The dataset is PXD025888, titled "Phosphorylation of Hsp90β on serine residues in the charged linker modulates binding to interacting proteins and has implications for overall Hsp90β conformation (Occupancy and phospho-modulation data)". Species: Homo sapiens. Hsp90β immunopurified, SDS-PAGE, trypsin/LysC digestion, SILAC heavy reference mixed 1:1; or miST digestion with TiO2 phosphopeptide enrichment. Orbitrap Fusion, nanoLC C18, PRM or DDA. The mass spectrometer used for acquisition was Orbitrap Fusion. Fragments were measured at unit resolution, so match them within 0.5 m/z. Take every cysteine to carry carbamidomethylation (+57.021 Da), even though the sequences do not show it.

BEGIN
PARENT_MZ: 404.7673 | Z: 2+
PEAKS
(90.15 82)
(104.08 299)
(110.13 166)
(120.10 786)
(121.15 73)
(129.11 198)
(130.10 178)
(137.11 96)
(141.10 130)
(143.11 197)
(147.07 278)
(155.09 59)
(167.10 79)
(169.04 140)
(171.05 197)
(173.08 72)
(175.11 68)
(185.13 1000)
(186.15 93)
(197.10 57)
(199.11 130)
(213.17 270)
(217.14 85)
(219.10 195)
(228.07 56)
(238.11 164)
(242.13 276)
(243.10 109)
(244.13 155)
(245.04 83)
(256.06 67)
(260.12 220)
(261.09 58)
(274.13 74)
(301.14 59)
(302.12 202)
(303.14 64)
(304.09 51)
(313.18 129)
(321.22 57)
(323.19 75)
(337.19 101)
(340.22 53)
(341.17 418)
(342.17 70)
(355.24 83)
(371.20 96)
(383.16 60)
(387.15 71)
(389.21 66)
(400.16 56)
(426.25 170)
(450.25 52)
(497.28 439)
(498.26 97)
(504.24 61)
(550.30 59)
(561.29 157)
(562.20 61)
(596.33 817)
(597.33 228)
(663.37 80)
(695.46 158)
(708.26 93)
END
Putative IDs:
#1 IVVAAVAR(+10) (prob. 0.99)
Mods: a heavy SILAC label on R8 | Chemical formula: C30[13C]6H67N7[15N]4O9 | Monoisotopic mass: 807.5206 Da | Share of listed intensity explained: 36% | Bonds covered: 6 of 7 | Protein: tRNA (guanine(27)-N(2))-dimethyltransferase (TRMT1L, Q7Z2T5) | Protein positions: 434-441 | Species: Homo sapiens
Fragment assignments: 185.13 y1+ or a2+ | 596.33 y6+ | 497.28 y5+ | 213.17 b2+ | 597.33 y6+ isotope | 426.25 y4+ | 238.11 y2-H2O+ | 695.46 y7+ | 337.19 y3-H2O+ | 498.26 y5+ isotope | 355.24 y3+ | 167.10 y1-H2O+ | 256.06 y2+ | 383.16 b4+